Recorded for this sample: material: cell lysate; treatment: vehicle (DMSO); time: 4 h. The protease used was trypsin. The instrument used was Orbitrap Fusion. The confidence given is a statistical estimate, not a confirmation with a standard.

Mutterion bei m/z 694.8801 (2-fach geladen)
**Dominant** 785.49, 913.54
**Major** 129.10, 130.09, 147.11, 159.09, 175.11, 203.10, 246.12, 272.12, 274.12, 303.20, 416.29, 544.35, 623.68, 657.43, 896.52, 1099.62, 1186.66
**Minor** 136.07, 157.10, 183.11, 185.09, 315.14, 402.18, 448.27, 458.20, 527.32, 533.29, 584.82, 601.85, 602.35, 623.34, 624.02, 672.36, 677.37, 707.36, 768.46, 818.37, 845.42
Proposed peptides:
1. TTSWQQIQLGVK [confident]
PTMs: none | Precursor error: -0.2 ppm | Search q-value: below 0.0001 | Precursor neutral mass: 1387.746 Da
Assigned peaks: 147.11 y1 +K, 303.20 y3 +GV, 416.29 y4 +L, 544.35 y5 +Q, 657.43 y6 +I, 785.49 y7 +Q, 913.54 y8 +Q, 1099.62 y9 +W, 1186.66 y10 +S, 203.10 b2 +TT, 845.42 b7, 129.10 y1-H2O, 130.09 y1-NH3, 527.32 y5-NH3, 768.46 y7-NH3, 896.52 y8-NH3, 584.82 y10-H2O 2+, 185.09 b2-H2O, 272.12 b3-H2O, 458.20 b4-H2O, 175.11 a2, 157.10 GV internal, 246.12 SW-CO internal, 274.12 SW internal, 315.14 WQ internal, 402.18 SWQ internal, 159.09 imm W